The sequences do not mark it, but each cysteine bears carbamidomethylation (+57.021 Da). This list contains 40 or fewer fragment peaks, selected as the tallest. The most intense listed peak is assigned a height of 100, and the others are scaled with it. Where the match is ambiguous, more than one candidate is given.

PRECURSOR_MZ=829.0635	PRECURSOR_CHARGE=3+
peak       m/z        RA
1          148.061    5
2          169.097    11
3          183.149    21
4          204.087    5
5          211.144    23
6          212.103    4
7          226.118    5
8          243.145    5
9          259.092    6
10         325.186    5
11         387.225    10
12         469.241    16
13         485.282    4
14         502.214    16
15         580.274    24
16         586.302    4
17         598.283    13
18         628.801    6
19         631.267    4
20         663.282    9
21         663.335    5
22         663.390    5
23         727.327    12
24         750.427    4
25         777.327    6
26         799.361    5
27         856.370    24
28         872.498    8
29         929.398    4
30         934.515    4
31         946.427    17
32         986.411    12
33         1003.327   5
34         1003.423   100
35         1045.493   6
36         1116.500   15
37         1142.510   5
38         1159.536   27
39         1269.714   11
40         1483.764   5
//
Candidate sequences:
1) DSENKGPAFVNPLIPENKEEEE (firm, 99%)
Modifications: none
Chemical formula: C107H165N27O41
Calculated monoisotopic mass: 2484.1656 Da
Error: +1.2 ppm
Matched intensity: 78%
Backbone bonds with an ion: 11 of 21
Source protein: Acyl-coenzyme A thioesterase 9, mitochondrial (Acot9, Q9R0X4)
Position in protein: 207-228
Taxon: Mus musculus
Observed mass: 2484.169 Da
Explained peaks: 148.061 = y1+, 169.097 = internal-PA, 183.149 = internal-PL-CO, 211.144 = internal-PL, 212.103 = internal-NP, 226.118 = internal-GPA, 243.145 = internal-NK, 259.092 = y2-H2O+, 325.186 = internal-NPL, 469.241 = internal-PENK, 502.214 = y8++, 580.274 = b11++, 598.283 = internal-PENKE, 628.801 = b12++, 631.267 = b6+, 663.282 = y5+, 727.327 = internal-PENKEE, 777.327 = y6+, 799.361 = b8+, 929.398 = b9-NH3+, 946.427 = b9+, 1003.423 = y8+, 1045.493 = b10+, 1116.500 = y9+, 1142.510 = b11-NH3+, 1159.536 = b11+

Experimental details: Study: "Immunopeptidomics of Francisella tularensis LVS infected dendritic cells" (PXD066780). These are peptides measured without any protease digest. The mass spectrometer was Q Exactive.